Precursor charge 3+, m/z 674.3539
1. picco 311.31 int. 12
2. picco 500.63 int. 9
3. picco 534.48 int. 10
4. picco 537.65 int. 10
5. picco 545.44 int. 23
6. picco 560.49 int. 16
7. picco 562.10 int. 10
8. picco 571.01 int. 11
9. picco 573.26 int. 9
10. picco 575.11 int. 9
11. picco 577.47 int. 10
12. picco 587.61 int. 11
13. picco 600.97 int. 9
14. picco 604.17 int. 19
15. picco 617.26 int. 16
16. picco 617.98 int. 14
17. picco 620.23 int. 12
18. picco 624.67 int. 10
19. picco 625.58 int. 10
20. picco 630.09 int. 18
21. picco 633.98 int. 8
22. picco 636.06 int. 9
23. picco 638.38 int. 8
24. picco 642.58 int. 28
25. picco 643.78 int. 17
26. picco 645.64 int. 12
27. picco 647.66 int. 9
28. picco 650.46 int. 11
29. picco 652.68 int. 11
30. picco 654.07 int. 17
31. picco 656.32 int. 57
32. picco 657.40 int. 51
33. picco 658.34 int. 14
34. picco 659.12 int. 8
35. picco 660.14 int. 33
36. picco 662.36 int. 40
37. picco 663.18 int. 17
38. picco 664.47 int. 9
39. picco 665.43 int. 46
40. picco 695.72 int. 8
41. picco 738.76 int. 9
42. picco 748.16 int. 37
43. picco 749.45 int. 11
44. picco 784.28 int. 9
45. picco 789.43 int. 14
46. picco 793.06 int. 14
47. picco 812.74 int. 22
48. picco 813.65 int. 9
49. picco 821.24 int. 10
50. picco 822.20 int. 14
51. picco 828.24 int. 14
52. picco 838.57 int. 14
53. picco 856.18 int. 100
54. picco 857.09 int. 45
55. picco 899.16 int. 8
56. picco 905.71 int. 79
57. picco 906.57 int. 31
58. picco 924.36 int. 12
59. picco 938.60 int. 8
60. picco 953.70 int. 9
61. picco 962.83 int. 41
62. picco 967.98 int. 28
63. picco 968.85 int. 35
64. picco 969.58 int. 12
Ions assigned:
311.31 b3
545.44 y5
560.49 b10(2+)
587.61 y10(2+)
665.43 b12-H2O(2+)
748.16 y13(2+)
789.43 y7
812.74 y14(2+)
856.18 y15(2+)
905.71 y16(2+)
962.83 y17(2+)
Hits:
  PNVSEHALRDLDESGIIR (prob. 99%)
Mods: none
Precursor mass error: +3.0 ppm
Explained intensity: 32%
Bonds covered: 9 of 17
Order not shown by the fragments: H6-L8, R9-D10, D12-E13, S14-R18

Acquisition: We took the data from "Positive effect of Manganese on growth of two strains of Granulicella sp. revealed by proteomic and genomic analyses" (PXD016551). Sample origin: Granulicella sp. Sample details: strain: 5B5; genome: CP046444; material: cells (cytosolic protein extract); time: day 4 of growth; medium: PSYL5 medium. Protein digestion was performed with trypsin. Fragmentation by CID; spectra measured on LTQ Orbitrap Velos. Low-resolution MS/MS; allow 0.5 m/z on fragment masses.